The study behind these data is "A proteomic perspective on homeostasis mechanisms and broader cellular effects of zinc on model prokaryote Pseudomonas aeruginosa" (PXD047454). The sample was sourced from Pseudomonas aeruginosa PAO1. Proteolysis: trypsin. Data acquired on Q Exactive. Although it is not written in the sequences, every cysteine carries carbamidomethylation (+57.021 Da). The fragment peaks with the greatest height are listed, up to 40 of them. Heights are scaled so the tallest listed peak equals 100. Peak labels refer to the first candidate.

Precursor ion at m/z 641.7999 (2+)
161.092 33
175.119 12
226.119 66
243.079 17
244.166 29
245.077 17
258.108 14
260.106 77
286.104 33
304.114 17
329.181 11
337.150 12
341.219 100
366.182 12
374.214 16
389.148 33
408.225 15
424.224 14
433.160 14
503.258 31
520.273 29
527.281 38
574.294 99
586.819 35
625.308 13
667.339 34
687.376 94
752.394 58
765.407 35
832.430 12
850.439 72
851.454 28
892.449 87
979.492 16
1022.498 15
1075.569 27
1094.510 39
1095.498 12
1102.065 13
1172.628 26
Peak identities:
  161.092 a2
  175.119 y1
  286.104 b3-H2O
  304.114 b3
  374.214 y3
  433.160 b4
  503.258 y4
  574.294 y5
  687.376 y6
  832.430 y7-H2O
  850.439 y7
  979.492 y8
  1094.510 y9
Suggested sequence: TSDEYLAEQAR
Estimated probability: 0.99
Monoisotopic mass: 1281.5837 Da; Bonds covered: 8 of 10; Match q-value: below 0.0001; Source protein: Probable protease (PA1832, Q9I2R3); Residues: 286-296; Species: Pseudomonas aeruginosa; Neutral mass: 1281.585 Da; Stretches of unproven order: T1-S2, Q9-A10